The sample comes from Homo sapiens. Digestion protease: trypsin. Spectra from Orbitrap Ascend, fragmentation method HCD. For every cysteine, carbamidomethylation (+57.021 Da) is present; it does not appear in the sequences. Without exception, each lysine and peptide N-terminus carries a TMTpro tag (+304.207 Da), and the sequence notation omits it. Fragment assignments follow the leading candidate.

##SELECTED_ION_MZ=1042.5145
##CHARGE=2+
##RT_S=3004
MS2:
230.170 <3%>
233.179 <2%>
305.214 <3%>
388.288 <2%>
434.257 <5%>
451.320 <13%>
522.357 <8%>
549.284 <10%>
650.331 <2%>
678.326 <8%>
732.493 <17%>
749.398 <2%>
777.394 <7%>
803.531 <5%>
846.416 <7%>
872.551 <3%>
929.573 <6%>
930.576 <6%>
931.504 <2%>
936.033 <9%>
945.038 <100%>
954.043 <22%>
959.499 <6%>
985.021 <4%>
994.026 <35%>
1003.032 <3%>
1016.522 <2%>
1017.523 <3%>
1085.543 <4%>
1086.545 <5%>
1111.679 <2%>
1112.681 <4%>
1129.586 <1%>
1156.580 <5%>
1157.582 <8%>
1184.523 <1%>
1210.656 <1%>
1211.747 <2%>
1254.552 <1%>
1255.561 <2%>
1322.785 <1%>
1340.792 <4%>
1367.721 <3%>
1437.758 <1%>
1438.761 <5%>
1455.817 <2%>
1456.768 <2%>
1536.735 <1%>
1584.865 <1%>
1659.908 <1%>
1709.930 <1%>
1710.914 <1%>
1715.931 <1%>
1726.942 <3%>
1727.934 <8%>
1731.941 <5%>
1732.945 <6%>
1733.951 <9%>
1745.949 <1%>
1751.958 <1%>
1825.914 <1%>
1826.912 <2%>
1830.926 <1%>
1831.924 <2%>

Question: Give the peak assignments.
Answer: 451.320 = y1 +K | 522.357 = y2 +A | 732.493 = y4 +PL | 803.531 = y5 +A | 434.257 = b1 +E | 549.284 = b2 +D | 678.326 = b3 +E | 777.394 = b4 +V | 872.551 = y6-H3PO4 | 929.573 = y7-H3PO4 | 1437.758 = y11-H3PO4 | 846.416 = b5-H3PO4 | 959.499 = b6-H3PO4 | 1016.522 = b7-H3PO4 | 1254.552 = b9-H3PO4 | 650.331 = a3 | 749.398 = a4 | 305.214 = tag ion | 930.576 = y7-H3PO4 iso1 | 1017.523 = b7-H3PO4 iso1

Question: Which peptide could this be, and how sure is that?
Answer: {"EDEVS(ph)IGS(ph)APLAK": "99%"}

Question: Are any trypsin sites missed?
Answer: There are none.

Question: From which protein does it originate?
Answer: Intermembrane lipid transfer protein VPS13B (VPS13B, Q7Z7G8), residues 995 to 1007.